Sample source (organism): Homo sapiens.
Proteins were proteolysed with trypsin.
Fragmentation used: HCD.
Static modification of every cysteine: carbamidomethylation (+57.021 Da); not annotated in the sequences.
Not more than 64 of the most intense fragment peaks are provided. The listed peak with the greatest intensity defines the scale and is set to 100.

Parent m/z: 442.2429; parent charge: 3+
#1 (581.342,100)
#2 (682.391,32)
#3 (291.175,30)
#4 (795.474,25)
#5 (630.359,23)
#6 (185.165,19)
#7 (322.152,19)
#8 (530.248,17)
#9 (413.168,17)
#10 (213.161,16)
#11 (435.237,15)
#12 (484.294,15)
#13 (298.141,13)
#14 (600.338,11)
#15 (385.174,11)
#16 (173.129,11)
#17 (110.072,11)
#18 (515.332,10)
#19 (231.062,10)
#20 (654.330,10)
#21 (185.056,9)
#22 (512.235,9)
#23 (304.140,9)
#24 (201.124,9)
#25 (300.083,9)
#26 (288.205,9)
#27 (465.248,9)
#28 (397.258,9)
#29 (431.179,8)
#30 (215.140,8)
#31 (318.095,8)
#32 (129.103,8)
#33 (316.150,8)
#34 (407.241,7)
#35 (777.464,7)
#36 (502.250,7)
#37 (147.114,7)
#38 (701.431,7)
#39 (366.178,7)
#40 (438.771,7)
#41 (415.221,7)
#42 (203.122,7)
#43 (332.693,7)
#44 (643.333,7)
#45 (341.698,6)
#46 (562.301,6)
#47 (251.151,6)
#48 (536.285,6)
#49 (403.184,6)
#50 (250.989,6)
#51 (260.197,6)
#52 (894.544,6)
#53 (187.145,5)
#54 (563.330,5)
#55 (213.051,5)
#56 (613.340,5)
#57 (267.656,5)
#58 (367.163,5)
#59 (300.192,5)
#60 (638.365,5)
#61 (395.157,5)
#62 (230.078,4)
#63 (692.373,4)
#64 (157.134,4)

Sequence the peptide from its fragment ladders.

Precursor m/z = 442.2429, charge = 3+, neutral mass = 1323.707 Da.

y fragments, read from the C-terminus, starting with one water and one proton (19.018):
y1 147.114: +128.096 = K
y2 260.197: +113.083 = L/I
y3 397.258: +137.061 = H
y4 484.294: +87.036 = S
y5 581.342: +97.048 = P
y6 682.391: +101.049 = T
y7 795.474: +113.083 = L/I
y8 894.544: +99.070 = V
Last y ion to MH+: 430.17 = an unresolved gap

b ladder (N-terminus first), start = proton (1.007):
b2 231.062: +230.055 = possibly D + D
b3 318.095: +87.033 = S
b4 431.179: +113.084 = L/I
b5 530.248: +99.069 = V
b6 643.333: +113.085 = L/I

Together the steps give [230.055 Da]SLVLTPSHLK, with each open stretch written as its mass. I and L are not distinguished.

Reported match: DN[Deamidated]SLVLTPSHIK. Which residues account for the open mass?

- DN[Deamidated]: calculated 230.054, observed 230.055
Whole peptide: calculated 1323.703 Da, measured 1323.707.

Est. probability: 99%
Fragment assignments: [(147.114, "y1"), (260.197, "y2"), (397.258, "y3"), (484.294, "y4"), (581.342, "y5"), (291.175, "y5(2+)"), (682.391, "y6"), (341.698, "y6(2+)"), (795.474, "y7"), (894.544, "y8"), (231.062, "b2"), (318.095, "b3"), (431.179, "b4"), (530.248, "b5"), (643.333, "b6"), (129.103, "y1-H2O"), (563.330, "y5-H2O"), (332.693, "y6-H2O(2+)"), (777.464, "y7-H2O"), (438.771, "y8-H2O(2+)"), (213.051, "b2-H2O"), (300.083, "b3-H2O"), (413.168, "b4-H2O"), (512.235, "b5-H2O"), (403.184, "a4"), (502.250, "a5"), (173.129, "int(SL-CO)"), (185.165, "int(LV-CO)"), (187.145, "int(LT-CO)"), (201.124, "int(SL)"), (213.161, "int(LV)"), (215.140, "int(LT)"), (251.151, "int(HI)"), (298.141, "int(N[Deamidated]SL-H2O)"), (300.192, "int(SLV)"), (304.140, "int(PSH-H2O)"), (316.150, "int(N[Deamidated]SL)"), (322.152, "int(PSH)"), (415.221, "int(N[Deamidated]SLV)"), (435.237, "int(PSHI)"), (110.072, "H immonium")]